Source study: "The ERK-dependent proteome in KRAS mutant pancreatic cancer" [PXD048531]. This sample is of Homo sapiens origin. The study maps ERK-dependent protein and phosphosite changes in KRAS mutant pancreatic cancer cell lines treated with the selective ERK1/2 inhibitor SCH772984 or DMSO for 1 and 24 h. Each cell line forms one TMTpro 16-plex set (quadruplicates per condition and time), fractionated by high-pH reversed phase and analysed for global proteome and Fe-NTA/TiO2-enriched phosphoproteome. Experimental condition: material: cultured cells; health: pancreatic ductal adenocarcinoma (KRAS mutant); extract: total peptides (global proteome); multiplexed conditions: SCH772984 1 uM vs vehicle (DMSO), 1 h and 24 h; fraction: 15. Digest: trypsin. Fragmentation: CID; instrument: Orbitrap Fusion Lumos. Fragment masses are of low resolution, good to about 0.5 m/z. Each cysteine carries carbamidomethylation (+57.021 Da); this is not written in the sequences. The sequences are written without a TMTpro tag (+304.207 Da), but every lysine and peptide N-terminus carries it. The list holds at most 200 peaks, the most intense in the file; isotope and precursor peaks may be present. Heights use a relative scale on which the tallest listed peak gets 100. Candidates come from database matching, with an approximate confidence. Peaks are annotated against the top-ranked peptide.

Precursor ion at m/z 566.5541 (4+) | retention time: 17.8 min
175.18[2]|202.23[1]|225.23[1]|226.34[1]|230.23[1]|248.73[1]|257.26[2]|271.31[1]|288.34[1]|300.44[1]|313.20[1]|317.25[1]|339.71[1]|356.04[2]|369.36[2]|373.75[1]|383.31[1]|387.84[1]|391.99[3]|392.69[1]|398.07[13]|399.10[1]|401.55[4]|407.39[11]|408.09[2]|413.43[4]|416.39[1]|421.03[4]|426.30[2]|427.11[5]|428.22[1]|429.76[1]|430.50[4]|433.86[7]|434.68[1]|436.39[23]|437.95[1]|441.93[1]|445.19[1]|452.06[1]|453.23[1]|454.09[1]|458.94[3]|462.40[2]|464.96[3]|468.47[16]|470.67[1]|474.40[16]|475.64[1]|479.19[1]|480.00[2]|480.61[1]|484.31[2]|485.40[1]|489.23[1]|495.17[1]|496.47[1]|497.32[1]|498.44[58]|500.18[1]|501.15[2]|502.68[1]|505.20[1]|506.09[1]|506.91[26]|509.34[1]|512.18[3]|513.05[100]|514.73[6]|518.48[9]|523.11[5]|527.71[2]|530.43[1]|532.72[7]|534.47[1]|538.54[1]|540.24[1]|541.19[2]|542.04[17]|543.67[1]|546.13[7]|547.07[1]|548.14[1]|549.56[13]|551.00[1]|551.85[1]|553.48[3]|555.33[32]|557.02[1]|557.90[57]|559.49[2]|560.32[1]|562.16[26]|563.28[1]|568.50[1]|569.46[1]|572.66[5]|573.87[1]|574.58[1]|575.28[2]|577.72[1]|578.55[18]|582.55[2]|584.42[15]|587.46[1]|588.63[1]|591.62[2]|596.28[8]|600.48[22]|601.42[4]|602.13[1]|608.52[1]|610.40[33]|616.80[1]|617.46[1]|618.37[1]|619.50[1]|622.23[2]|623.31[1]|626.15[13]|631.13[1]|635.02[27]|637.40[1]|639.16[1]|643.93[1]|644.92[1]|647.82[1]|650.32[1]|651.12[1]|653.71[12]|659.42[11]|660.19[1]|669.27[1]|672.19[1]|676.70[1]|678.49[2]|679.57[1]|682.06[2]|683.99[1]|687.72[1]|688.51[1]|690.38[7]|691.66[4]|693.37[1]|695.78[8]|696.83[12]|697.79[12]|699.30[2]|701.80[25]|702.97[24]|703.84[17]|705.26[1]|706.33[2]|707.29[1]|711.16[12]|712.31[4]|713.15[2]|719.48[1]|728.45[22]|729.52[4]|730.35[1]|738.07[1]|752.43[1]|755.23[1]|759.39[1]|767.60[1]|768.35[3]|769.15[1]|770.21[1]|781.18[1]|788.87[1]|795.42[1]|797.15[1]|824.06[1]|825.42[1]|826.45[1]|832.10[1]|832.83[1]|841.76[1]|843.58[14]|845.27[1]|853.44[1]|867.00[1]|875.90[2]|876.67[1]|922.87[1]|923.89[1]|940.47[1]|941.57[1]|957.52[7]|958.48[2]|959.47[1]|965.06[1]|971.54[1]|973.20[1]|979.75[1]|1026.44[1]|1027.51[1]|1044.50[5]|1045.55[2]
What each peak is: 175.18 y1, 600.48 y5, 728.45 y6, 843.58 y7, 957.52 y8, 1044.50 y9, 523.11 y9++, 635.02 y11++, 699.30 y12++, 433.86 b2++, 498.44 b3++, 542.04 b4++, 610.40 b5++, 711.16 b7++, 474.40 b7+++, 555.33 b9+++, 584.42 b10+++, 659.42 b12+++, 513.05 b8+++ or y4, 562.16 precursor-H2O++++, 601.42 y5 iso1, 729.52 y6 iso1, 958.48 y8 iso1, 1045.55 y9 iso1
Best hit: KEESHSNDQSPQIR - 0.99
Modifications: only the fixed ones
Chemical formula: C82[13C]14H157N25[15N]4O33
Calculated mass: 2262.1850 Da
Bond coverage: 11 of 13
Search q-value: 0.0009
Protein: Echinoderm microtubule-associated protein-like 4 (EML4, Q9HC35)
Location: 129-142
Species: Homo sapiens
Precursor neutral mass: 2262.187 Da